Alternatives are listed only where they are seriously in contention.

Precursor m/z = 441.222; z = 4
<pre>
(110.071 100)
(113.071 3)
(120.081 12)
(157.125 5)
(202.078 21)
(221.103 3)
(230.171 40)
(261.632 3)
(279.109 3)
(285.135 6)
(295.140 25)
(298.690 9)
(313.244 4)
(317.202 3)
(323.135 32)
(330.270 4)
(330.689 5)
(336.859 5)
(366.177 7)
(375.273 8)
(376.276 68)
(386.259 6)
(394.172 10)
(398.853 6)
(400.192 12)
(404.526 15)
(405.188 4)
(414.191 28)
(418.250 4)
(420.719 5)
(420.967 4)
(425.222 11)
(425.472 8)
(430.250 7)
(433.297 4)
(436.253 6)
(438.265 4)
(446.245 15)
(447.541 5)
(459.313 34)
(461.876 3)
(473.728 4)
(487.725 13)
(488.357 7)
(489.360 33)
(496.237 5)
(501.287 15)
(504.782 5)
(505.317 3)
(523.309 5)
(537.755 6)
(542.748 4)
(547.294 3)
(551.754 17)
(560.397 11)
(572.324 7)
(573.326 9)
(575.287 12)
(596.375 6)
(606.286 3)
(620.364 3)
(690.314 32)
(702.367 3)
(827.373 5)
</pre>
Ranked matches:
- [TMT6plex]-SEEDHFQHM[Oxidation]K[TMT6plex] (high)
Mods: a TMT 6/10/11-plex tag on the N-terminus, oxidation on M9 and a TMT 6/10/11-plex tag on K10 | Chemical formula: C70[13C]8H118N18[15N]2O24S | Monoisotopic mass: 1760.8558 Da | Bond coverage: 9 of 9 | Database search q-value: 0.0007 | Precursor neutral mass: 1760.859 Da | Residues whose order the peaks leave open: none
Fragment assignments:
y1 +K[TMT6plex]	376.28
y2 +M[Oxidation]	523.31
y3 2+ +H	330.69
b1 +[TMT6plex]-S	317.20
b2 +E	446.25
b3 +E	575.29
b4 +D	690.31
b5 +H	827.37
b5 2+	414.19
b6 2+ +F	487.73
b7 2+ +Q	551.75
y2-CH4SO	459.31
y3-CH4SO	596.38
y3-CH4SO 2+	298.69
b5-H2O 2+	405.19
b7-H2O 2+	542.75
a2	418.25
a3	547.29
prec-CH4SO 4+	425.22
int HF	285.14
immonium H	110.07
immonium F	120.08
intact tag	230.17
prec-CH4SO 4+ isotope	425.47

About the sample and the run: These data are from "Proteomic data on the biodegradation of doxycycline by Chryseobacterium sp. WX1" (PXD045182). Organism: Chryseobacterium sp. P567. A doxycycline-degrading bacterium, Chryseobacterium sp. WX1, was studied to understand the molecular basis of doxycycline degradation. Cells were grown in triplicate in degradation medium with or without doxycycline (50 mg/L) for 24 h, and proteomes were compared by TMT-labelled quantitative proteomics, with the pooled TMT sample fractionated into 14 runs. Sample details: strain: WX1; material: cells; time: 24 h; medium: doxycycline degradation medium. The protease used was trypsin. Fragmentation was carried out by HCD, with Orbitrap Exploris 480 as the instrument.